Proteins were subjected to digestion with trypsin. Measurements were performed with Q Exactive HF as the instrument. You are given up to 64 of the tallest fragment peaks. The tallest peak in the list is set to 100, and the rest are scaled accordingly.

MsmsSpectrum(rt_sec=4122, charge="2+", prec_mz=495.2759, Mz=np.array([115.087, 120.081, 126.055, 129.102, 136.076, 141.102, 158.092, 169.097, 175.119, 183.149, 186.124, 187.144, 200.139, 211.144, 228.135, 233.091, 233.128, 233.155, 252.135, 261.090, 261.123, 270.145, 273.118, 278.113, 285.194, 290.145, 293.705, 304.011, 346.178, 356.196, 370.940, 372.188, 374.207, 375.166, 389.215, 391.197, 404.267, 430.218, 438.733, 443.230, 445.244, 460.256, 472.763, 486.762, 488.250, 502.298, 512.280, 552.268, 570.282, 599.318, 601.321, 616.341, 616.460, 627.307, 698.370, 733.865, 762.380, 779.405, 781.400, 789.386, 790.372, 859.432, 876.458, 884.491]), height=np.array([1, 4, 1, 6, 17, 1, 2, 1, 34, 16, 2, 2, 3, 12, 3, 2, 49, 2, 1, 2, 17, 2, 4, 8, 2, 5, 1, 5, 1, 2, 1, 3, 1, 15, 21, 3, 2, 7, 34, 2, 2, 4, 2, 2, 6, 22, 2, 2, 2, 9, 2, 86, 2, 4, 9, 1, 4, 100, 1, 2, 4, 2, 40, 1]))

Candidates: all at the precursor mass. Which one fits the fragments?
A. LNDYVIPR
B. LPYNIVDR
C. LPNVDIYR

Answer: B
b and y ions that find a matching peak: 4 for A, 11 for B and 5 for C.

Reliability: very strong
What each peak is: 136.076 (immonium Y), 158.092 (y1-NH3), 175.119 (y1), 183.149 (a2), 200.139 (NI-CO internal), 211.144 (b2), 228.135 (NI internal), 233.128 (PY-CO internal), 261.123 (PY internal), 273.118 (y2-NH3), 278.113 (YN internal), 290.145 (y2), 356.196 (b3-H2O), 372.188 (y3-NH3), 374.207 (b3), 375.166 (PYN internal), 389.215 (y3), 391.197 (YNI internal), 430.218 (y7-NH3^2), 438.733 (y7^2), 460.256 (a4), 486.762 (precursor-NH3^2), 488.250 (b4), 502.298 (y4), 599.318 (y5-NH3), 616.341 (y5), 762.380 (y6-NH3), 779.405 (y6), 859.432 (y7-NH3), 876.458 (y7)